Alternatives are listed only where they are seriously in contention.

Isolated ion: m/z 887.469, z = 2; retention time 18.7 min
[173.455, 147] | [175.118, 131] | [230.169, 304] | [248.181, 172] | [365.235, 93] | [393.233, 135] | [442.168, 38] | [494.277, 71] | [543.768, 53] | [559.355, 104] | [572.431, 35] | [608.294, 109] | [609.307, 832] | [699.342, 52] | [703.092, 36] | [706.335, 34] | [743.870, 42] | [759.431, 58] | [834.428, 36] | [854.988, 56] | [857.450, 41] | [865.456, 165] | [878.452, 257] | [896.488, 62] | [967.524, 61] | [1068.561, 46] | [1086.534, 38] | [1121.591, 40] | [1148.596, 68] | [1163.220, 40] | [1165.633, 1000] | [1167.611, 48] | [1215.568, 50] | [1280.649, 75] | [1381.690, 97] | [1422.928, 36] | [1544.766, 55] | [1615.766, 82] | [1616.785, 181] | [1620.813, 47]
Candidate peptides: {"[TMT6plex]-YTDPTAHAEVTAIR": "99%"}
PTMs: a TMT 6/10/11-plex tag on the N-terminus; Calculated monoisotopic mass: 1772.9260 Da; Matched intensity: 74%; Cleavages seen: 11 of 13; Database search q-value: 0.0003; Observed mass: 1772.923 Da
Ions assigned: 175.118 [y1 +R], 559.355 [y5], 759.431 [y7 +AE], 896.488 [y8 +H], 967.524 [y9 +A], 1068.561 [y10 +T], 1165.633 [y11 +P], 1280.649 [y12 +D], 1381.690 [y13 +T], 393.233 [b1 +[TMT6plex]-Y], 494.277 [b2 +T], 609.307 [b3 +D], 878.452 [b6 +PTA], 1086.534 [b8 +HA], 543.768 [b8(2+)], 1215.568 [b9 +E], 608.294 [b9(2+)], 743.870 [b12(2+) +VTA], 1148.596 [y11-NH3], 699.342 [b11-H2O(2+)], 365.235 [a1], 230.169 [tag ion]

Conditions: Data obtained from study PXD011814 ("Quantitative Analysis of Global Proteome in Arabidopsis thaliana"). Taxon: Arabidopsis thaliana. Sample details: material: seedling. Enzyme used for proteolysis: trypsin. MS2 spectra: HCD, acquired on Q Exactive.